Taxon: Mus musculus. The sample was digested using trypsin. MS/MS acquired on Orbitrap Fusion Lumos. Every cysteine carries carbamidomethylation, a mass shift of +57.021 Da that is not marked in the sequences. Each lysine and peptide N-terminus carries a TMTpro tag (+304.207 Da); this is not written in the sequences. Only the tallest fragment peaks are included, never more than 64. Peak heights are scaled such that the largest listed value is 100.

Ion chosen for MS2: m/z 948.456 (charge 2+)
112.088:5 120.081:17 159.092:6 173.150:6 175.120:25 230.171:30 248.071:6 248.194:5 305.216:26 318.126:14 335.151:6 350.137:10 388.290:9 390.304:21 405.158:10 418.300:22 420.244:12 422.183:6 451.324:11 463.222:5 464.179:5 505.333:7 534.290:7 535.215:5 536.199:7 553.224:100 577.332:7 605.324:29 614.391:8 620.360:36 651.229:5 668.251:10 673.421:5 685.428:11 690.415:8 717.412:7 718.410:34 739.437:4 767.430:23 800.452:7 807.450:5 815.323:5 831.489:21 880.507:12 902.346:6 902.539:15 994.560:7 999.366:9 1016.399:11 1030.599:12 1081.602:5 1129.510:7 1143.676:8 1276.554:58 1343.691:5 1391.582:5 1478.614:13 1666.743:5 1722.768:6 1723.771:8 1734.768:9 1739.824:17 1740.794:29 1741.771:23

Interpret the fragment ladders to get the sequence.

The uncharged mass of the precursor at m/z 948.456 (2+) is 1894.897 Da.

Stepping through the y ions from the C-terminus, beginning from water plus a proton (19.018):
y1 175.120: +156.102 = R
y2 335.151: +160.031 = C(+57.02)
y3 422.183: +87.032 = S
y4 553.224: +131.041 = M
y5 668.251: +115.027 = D
y6 815.323: +147.072 = F
y7 902.346: +87.023 = S
y8 1016.399: +114.053 = N
y10 1276.554: +260.155 = possibly F + L/I (order not shown)
y11 1391.582: +115.028 = D
y12 1478.614: +87.032 = S
Subtract the last y ion from the whole peptide (MH+): 417.29 = L/I with the terminal +304.21

b series, read from the N-terminus, beginning at a proton (1.007):
b1 418.300: +417.293 = L/I with the terminal +304.21
b2 505.333: +87.033 = S
b3 620.360: +115.027 = D
b4 767.430: +147.070 = F
b5 880.507: +113.077 = L/I
b6 994.560: +114.053 = N
b7 1081.602: +87.042 = S
b9 1343.691: +262.089 = possibly D + F, or M + M (order not shown)

The peptide matched here is ISDFLNSFDMSCR; its mass is calculated as 1894.888 Da. The mass differences alone cannot distinguish L from I.

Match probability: 0.99
Ions assigned: 175.12 y1, 335.15 y2, 422.18 y3, 553.22 y4, 668.25 y5, 815.32 y6, 902.35 y7, 1016.40 y8, 1276.55 y10, 1391.58 y11, 1478.61 y12, 418.30 b1, 505.33 b2, 620.36 b3, 767.43 b4, 880.51 b5, 994.56 b6, 1081.60 b7, 1343.69 b9, 318.13 y2-NH3, 405.16 y3-NH3, 535.22 y4-H2O, 536.20 y4-NH3, 651.23 y5-NH3, 999.37 y8-NH3, 390.30 a1, 739.44 a4, 248.07 internal SC, 350.14 internal SDF, 463.22 internal SDFL, 464.18 internal NSFD, 112.09 Imm-R-NH3, 120.08 Imm-F, 305.22 cleaved tag
Probable second peptide in the scan: DNALLAQLIQDKLDAYK, 3+, precursor 948.90. Ions: 451.32 y1, 534.29 b2, 605.32 b3, 614.39 y2, 685.43 y3, 718.41 b4, 800.45 y4, 831.49 b5, 1143.68 b8